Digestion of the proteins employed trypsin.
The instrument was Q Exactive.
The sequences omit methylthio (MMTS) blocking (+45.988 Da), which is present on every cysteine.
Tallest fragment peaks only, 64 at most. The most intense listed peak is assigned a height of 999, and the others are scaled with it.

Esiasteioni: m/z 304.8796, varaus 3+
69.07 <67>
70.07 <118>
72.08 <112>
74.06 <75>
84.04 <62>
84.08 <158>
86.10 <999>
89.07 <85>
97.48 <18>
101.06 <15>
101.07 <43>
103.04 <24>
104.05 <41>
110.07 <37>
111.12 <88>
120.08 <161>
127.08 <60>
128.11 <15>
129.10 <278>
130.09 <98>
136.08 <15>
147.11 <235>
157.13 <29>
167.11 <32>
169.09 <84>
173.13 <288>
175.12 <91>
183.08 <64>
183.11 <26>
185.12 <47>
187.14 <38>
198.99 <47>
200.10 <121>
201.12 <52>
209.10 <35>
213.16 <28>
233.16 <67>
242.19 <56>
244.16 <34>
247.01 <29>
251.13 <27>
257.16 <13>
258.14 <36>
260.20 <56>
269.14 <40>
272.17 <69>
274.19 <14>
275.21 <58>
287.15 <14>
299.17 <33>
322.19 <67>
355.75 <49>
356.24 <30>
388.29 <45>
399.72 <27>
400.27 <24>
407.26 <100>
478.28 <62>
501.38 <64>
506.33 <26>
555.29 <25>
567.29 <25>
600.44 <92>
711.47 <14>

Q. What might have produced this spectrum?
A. IAQVLLKK
Confidence in the match: 0.99

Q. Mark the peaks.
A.
  147.11 y_1 +K
  74.06 y_1++
  275.21 y_2 +K
  388.29 y_3 +L
  501.38 y_4 +L
  600.44 y_5 +V
  400.27 y_7++ +AQ
  129.10 y_1-H2O
  130.09 y_1-NH3
  711.47 y_6-NH3
  356.24 y_6-NH3++
  157.13 a_2
  299.17 internal-AQV
  72.08 imm(V)
  84.04 imm(Q-NH3)
  84.08 imm(K-NH3)
  86.10 imm(L/I)
  101.07 imm(Q)

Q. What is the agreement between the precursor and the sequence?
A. Theoretical m/z = 304.8795, thus error = +0.2 ppm.

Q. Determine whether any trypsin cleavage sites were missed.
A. n = 1; after K7.

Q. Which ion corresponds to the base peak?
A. The peak at m/z 86.10 is assigned to imm(L/I), which represents the immonium ion of leucine or isoleucine.

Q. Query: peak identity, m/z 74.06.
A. That's y_1++ at m/z 74.06, in other words the last residue (K), charge 2+.